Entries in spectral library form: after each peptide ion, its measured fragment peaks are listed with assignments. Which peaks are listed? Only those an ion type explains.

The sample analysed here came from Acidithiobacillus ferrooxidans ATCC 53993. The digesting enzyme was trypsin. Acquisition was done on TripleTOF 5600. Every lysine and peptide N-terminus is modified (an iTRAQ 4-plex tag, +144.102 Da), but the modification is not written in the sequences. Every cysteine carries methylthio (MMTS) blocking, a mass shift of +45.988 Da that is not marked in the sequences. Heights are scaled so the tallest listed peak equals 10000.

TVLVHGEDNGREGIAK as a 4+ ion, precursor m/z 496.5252
pk 110.073 9502 = immonium H,
pk 145.108 1992 = tag ion,
pk 246.160 4858 = b1,
pk 291.214 7700 = y1,
pk 317.237 1146 = a2,
pk 327.214 1158 = b2-H2O,
pk 345.227 7759 = b2,
pk 362.257 5190 = y2,
pk 430.318 3440 = a3,
pk 458.311 10000 = b3,
pk 476.243 1418 = y12^3,
pk 529.380 1326 = a4,
pk 532.356 3054 = y4,
pk 557.375 3459 = b4,
pk 661.410 1312 = y5,
pk 988.581 2477 = y8,
pk 1232.634 1254 = y10,
pk 1289.647 8760 = y11,
pk 1426.708 1626 = y12
Chance of being right: 99%

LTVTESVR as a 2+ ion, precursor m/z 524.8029
pk 175.122 1899 = y1,
pk 230.201 1762 = a1,
pk 257.159 752 = y2-NH3,
pk 258.196 1860 = b1,
pk 341.235 761 = b2-H2O,
pk 359.242 1355 = b2,
pk 361.224 2015 = y3,
pk 430.314 770 = a3,
pk 440.294 695 = b3-H2O,
pk 458.307 1008 = b3,
pk 490.262 1604 = y4,
pk 541.339 1329 = b4-H2O,
pk 591.319 3006 = y5,
pk 690.380 2632 = y6,
pk 757.411 962 = b6-H2O,
pk 791.422 10000 = y7
Chance of being right: 99%